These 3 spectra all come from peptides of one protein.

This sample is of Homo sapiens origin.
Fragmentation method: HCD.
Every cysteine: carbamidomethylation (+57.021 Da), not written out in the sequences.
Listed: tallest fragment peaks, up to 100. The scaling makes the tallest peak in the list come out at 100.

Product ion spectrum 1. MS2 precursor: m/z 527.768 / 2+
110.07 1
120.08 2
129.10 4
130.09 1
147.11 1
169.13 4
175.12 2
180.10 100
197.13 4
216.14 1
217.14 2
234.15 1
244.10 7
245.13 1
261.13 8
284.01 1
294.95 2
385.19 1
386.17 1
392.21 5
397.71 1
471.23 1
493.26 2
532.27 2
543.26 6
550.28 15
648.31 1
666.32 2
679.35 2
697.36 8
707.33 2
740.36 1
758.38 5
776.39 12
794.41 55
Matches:
1) LM(+15.99)PFGTGTSK [0.99]
Explained peaks: 147.11 [y1], 234.15 [y2], 392.21 [y4], 493.26 [y5], 550.28 [y6], 697.36 [y7], 794.41 [y8], 397.71 [y8 2+], 471.23 [y9 2+], 261.13 [b2], 129.10 [y1-H2O], 130.09 [y1-NH3], 216.14 [y2-H2O], 532.27 [y6-H2O], 679.35 [y7-H2O], 776.39 [y8-H2O], 197.13 [b2-CH4SO], 217.14 [internal PF-CO], 245.13 [internal PF], 120.08 [immonium F]

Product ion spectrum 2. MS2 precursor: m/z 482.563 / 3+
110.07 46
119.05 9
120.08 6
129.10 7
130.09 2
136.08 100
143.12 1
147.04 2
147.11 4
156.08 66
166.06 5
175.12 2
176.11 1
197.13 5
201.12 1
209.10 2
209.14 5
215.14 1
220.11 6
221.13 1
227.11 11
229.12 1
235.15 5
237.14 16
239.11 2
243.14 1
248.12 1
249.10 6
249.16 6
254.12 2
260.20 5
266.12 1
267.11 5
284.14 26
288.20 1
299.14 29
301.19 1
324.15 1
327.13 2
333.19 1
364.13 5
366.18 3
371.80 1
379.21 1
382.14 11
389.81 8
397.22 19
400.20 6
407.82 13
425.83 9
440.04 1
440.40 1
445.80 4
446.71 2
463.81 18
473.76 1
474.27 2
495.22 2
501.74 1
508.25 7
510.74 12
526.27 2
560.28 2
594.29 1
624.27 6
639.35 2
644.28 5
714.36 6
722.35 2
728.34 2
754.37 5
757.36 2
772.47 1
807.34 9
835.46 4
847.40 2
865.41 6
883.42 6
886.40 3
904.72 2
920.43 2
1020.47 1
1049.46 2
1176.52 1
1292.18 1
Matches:
1) YYVHEDLEIGAH [0.99]
Explained peaks: 156.08 [y1], 227.11 [y2], 284.14 [y3], 397.22 [y4], 526.27 [y5], 639.35 [y6], 754.37 [y7], 883.42 [y8], 1020.47 [y9], 510.74 [y9 2+], 560.28 [y10 2+], 327.13 [b2], 807.34 [b6], 920.43 [b7], 1049.46 [b8], 209.10 [y2-H2O], 266.12 [y3-H2O], 379.21 [y4-H2O], 508.25 [y5-H2O], 865.41 [y8-H2O], 501.74 [y9-H2O 2+], 299.14 [a2], 201.12 [internal DL-CO], 209.14 [internal VH-CO], 229.12 [internal DL], 237.14 [internal VH], 239.11 [internal HE-CO], 249.10 [internal HE-H2O], 267.11 [internal HE], 364.13 [internal HED-H2O], 366.18 [internal VHE], 382.14 [internal HED], 400.20 [internal YVH], 495.22 [internal HEDL], 110.07 [immonium H], 136.08 [immonium Y]

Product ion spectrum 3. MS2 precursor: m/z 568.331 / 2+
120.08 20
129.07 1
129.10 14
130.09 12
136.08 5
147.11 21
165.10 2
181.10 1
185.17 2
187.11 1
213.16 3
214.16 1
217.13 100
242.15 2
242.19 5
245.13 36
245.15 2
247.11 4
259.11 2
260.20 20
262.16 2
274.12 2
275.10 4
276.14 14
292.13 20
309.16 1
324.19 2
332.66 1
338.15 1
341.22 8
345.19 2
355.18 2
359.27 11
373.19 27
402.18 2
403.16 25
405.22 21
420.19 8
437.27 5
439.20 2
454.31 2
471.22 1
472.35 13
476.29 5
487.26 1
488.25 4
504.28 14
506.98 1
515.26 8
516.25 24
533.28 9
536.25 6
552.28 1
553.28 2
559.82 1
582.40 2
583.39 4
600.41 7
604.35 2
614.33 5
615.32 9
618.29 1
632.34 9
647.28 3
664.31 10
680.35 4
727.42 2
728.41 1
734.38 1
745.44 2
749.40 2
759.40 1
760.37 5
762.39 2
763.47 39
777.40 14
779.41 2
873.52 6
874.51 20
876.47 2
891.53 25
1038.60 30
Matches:
1) PFQYQLVIK [0.99]
Explained peaks: 147.11 [y1], 260.20 [y2], 359.27 [y3], 472.35 [y4], 600.41 [y5], 763.47 [y6], 891.53 [y7], 1038.60 [y8], 245.13 [b2], 373.19 [b3], 536.25 [b4], 664.31 [b5], 777.40 [b6], 876.47 [b7], 129.10 [y1-H2O], 130.09 [y1-NH3], 242.19 [y2-H2O], 583.39 [y5-NH3], 874.51 [y7-NH3], 355.18 [b3-H2O], 647.28 [b5-NH3], 760.37 [b6-NH3], 217.13 [a2], 345.19 [a3], 749.40 [a6], 559.82 [precursor-NH3 2+], 185.17 [internal LV-CO], 213.16 [internal LV], 214.16 [internal QL-CO], 242.15 [internal QL], 276.14 [internal FQ], 292.13 [internal QY], 341.22 [internal QLV], 405.22 [internal YQL], 420.19 [internal QYQ], 439.20 [internal FQY], 454.31 [internal QLVI], 504.28 [internal YQLV], 533.28 [internal QYQL], 120.08 [immonium F], 136.08 [immonium Y]

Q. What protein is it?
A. Cytochrome P450 7B1 (CYP7B1, O75881).

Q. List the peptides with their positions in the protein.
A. PFQYQLVIK (96-104), YYVHEDLEIGAH (274-285), LMPFGTGTSK (439-448).

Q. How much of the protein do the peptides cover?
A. 6% (31 of 506 residues).